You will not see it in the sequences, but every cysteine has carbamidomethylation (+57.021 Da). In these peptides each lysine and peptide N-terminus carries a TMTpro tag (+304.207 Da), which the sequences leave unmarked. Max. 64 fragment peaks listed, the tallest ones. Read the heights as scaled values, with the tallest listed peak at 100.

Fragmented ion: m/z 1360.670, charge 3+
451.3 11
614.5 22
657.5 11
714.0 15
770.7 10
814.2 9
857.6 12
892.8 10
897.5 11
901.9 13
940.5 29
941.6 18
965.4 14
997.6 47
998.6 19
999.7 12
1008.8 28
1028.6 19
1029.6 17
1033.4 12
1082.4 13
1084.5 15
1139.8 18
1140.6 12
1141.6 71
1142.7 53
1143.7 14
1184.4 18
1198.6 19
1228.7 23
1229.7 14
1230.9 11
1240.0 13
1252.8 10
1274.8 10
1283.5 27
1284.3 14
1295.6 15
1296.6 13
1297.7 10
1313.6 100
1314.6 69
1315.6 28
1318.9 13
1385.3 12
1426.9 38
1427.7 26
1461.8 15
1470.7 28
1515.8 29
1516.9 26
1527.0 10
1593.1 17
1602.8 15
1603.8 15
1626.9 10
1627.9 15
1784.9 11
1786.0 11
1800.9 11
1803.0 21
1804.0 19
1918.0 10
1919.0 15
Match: LAYSSAMLSSAESSLDFSQSSSLLN[Deamidated]GGSGPGGDYK
Confidence: 95%
Modifications: deamidation on N25
Monoisotopic mass: 4078.9814 Da
Matched intensity: 72%
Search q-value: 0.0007
Protein: Neurofilament medium polypeptide (NEFM, P07197)
Residues: 61-95
Species: Homo sapiens
Order not fixed by the main ion series: L1-S5, L8-S9, S10-E12, S14-L15, P30-D33
Interpreted peaks:
mz,ion
1313.6,y11+
1141.6,y9+ or b8+
1314.6,y11+ M+1
997.6,y7+
1426.9,y26++ or y12+
940.5,y6+
1515.8,b12+
1008.8,y18++
1283.5,y23++
1516.9,b12+ M+1
1228.7,b9+
614.5,y2+
1803.0,b15+
1804.0,b15+ M+1
1028.6,b7+
998.6,y7+ M+1
1198.6,y10+
1184.4,b20++
1139.8,y20++
941.6,y6+ M+1
1602.8,b13+
714.0,y12++
1295.6,y11-H2O+
1603.8,b13+ M+1
1084.5,y8+
1627.9,y30++
1229.7,b9+ M+1
965.4,y17++
1082.4,y19++
1240.0,y22++
857.6,y15++
1800.9,y16+
1786.0,b15-H2O+ M+1
657.5,y11++
451.3,y1+
1784.9,b15-H2O+
897.5,b6+
1918.0,b16+
770.7,y13++
1626.9,y14+
1527.0,y28++
814.2,y14++

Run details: The analysed material came from Homo sapiens. Sample details: material: retina (macular punch inferior to fovea); mixed in multiplex: post-mortem interval 12 h and 18 h, 7 donors; fraction: high pH fraction 29% acetonitrile. The peptides come from proteins digested with trypsin. Mass spectrometer: Orbitrap Eclipse. Fragmentation method: CID. Fragment m/z values are accurate only to about 0.5.